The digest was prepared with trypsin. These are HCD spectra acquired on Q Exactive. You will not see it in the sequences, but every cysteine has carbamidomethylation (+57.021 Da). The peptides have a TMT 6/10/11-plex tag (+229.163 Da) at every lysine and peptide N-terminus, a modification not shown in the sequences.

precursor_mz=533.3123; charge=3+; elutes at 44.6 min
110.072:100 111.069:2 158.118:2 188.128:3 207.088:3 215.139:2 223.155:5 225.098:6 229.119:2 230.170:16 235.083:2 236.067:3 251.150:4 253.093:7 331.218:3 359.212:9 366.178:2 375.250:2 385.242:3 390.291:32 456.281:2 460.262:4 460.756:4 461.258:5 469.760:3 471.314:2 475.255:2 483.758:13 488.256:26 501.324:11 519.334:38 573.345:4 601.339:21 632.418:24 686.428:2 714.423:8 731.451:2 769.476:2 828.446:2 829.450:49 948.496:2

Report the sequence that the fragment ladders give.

Precursor at m/z 533.3123 and 3+, hence neutral mass 1596.915 Da.

y series, C-terminal end first, starting from the mass of water plus a proton (19.018):
y 519.334: +500.316 = a gap, left open
y 632.418: +113.084 = L/I
y 769.476: +137.058 = H
From the last y ion up to MH+: 828.45 = a gap, left open

Start at 1.007 (a proton) and follow the b series from the N-terminus:
b1 359.212: +358.205 = E with the terminal +229.16
b2 488.256: +129.044 = E
b3 601.339: +113.083 = L/I
b4 714.423: +113.084 = L/I
b5 829.450: +115.027 = D

Sequence with mass gaps: EELLDHL(500.316 Da). Each L may be isoleucine.

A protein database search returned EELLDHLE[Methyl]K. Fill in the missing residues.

E[Methyl]K[TMT6plex] accounts for the 500.316 gap (calc. 500.316).
The whole peptide comes to 1596.913 Da, against 1596.915 measured.

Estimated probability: 0.90
Fragment assignments: imm H (110.072) | internal-HL-CO (223.155) | internal-DH-CO (225.098) | internal-LD (229.119) | intact tag (230.170) | internal-HL (251.150) | internal-DH (253.093) | a1 (331.218) | b1 (359.212) | internal-LDH (366.178) | y4++ (385.242) | a2 (460.262) | b6++ (483.758) | b2 (488.256) | y2-H2O (501.324) | y2 (519.334) | a3 (573.345) | b3 (601.339) | y3 (632.418) | a4 (686.428) | b4 (714.423) | y4 (769.476) | b5 (829.450) | b6-H2O (948.496)